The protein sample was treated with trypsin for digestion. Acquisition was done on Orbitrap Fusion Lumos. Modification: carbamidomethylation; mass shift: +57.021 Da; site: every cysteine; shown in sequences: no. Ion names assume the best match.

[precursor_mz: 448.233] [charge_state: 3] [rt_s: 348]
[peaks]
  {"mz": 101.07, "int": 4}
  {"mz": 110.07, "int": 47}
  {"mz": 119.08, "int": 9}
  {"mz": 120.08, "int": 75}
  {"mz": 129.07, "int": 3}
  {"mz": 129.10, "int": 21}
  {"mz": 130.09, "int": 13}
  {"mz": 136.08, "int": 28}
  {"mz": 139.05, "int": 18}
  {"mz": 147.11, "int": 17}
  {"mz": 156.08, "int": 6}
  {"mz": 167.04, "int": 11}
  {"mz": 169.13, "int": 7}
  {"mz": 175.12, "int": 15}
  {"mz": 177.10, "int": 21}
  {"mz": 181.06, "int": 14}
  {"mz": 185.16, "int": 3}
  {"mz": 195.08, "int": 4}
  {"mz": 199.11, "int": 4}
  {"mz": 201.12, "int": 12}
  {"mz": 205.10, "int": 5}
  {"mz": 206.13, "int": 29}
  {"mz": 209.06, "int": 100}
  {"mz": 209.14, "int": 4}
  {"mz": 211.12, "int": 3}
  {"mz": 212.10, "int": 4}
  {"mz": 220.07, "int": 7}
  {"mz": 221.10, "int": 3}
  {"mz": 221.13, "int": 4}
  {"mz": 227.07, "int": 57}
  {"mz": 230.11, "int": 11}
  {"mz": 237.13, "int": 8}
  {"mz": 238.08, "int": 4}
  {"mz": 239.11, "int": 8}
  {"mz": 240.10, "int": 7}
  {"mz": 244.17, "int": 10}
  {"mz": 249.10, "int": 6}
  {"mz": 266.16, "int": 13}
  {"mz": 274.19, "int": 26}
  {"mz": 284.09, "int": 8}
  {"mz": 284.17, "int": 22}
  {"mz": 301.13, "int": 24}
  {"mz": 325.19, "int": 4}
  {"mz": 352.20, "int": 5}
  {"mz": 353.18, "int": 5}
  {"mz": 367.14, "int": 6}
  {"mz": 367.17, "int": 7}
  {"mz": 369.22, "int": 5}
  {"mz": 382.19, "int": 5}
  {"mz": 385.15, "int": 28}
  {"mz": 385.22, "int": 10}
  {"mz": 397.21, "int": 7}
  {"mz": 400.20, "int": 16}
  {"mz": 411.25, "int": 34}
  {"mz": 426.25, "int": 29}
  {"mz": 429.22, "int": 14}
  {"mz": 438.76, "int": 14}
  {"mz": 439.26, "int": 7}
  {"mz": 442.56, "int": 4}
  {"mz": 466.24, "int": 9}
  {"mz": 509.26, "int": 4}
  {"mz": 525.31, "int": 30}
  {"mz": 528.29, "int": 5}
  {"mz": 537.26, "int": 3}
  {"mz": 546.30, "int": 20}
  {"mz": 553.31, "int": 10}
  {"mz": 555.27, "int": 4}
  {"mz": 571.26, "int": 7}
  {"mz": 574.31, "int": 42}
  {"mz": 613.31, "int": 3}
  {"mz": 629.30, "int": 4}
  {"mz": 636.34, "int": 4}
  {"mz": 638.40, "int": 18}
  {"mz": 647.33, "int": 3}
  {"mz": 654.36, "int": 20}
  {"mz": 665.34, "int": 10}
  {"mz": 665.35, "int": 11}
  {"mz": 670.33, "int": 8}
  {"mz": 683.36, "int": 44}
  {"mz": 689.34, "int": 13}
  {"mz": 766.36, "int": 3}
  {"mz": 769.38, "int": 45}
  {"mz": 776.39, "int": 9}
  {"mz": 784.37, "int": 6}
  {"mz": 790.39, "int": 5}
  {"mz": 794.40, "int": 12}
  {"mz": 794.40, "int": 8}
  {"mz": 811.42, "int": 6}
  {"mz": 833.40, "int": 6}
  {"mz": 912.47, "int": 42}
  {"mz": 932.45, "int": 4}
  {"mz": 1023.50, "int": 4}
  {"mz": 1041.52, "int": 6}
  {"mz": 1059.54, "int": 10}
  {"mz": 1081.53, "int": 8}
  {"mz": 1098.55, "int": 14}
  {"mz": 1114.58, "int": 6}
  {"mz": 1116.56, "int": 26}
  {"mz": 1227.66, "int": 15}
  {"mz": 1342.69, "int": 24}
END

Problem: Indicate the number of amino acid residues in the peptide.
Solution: Peptide length = 11 residues.

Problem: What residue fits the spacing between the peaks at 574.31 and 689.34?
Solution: The residue matching the gap of 115.03 is aspartate (D), residue mass 115.03.

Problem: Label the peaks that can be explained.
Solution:
| m/z | ion |
|---|---|
| 110.07 | imm(H) |
| 769.38 | b7 |
| 574.31 | y4 |
| 411.25 | y3 |
| 525.31 | a5 |
| 426.25 | internal-RPAT |
| 206.13 | y3^2 |
| 136.08 | imm(Y) |
| 274.19 | y2 |
| 1342.69 | precursor |
| 654.36 | b6 |
| 400.20 | internal-YHV |
| 1227.66 | y10 |
| 175.12 | y1 |
| 689.34 | y5 |
| 201.12 | a2 |
| 385.22 | b3 |
| 553.31 | b5 |
| 1114.58 | y9 |
| 790.39 | y6 |
| 932.45 | b8 |
| 442.56 | precursor-NH3^3 |
| 636.34 | b6-H2O |

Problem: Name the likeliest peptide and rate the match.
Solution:
  DLRPATDYHVR (confidence 99%)